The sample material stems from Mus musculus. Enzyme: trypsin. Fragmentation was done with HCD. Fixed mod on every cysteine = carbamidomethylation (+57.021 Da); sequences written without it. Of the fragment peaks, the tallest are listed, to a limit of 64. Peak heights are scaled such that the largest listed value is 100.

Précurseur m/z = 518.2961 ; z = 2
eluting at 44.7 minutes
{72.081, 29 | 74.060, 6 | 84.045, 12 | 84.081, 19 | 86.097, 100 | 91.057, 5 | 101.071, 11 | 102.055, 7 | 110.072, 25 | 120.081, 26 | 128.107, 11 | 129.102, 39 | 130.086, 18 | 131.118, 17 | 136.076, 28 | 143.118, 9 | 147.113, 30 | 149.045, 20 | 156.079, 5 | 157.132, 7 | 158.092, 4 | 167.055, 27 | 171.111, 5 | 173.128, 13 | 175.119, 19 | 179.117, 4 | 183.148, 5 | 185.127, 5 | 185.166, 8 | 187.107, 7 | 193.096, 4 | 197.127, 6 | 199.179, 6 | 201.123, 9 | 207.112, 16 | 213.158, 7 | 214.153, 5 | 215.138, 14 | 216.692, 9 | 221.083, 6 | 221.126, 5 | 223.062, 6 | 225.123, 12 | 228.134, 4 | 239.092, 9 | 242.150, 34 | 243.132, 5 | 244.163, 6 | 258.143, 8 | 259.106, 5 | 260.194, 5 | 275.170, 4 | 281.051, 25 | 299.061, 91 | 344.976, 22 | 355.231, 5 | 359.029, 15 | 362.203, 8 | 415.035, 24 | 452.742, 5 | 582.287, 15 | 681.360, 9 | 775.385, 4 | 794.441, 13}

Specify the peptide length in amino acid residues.
9 amino acid residues.

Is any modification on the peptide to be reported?
No modification to report.

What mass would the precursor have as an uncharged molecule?
Neutral mass: 1034.578 Da; formula: (m/z − 1.00728) × 2.

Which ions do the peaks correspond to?
y1 +K = 147.113 | y2 +Q = 275.170 | y3 +S = 362.203 | y5 +GY = 582.287 | y6 +V = 681.360 | y7 +L = 794.441 | b2 +IQ = 242.150 | b3 +L = 355.231 | y1-H2O = 129.102 | y1-NH3 = 130.086 | y2-NH3 = 258.143 | y8-H2O(2+) = 452.742 | b2-NH3 = 225.123 | a2 = 214.153 | immonium V = 72.081 | immonium Q-NH3 = 84.045 | immonium K-NH3 = 84.081 | immonium L/I = 86.097 | immonium Q = 101.071 | immonium Y = 136.076

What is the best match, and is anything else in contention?
IQLVGYSQK
Confidence: firm, 99%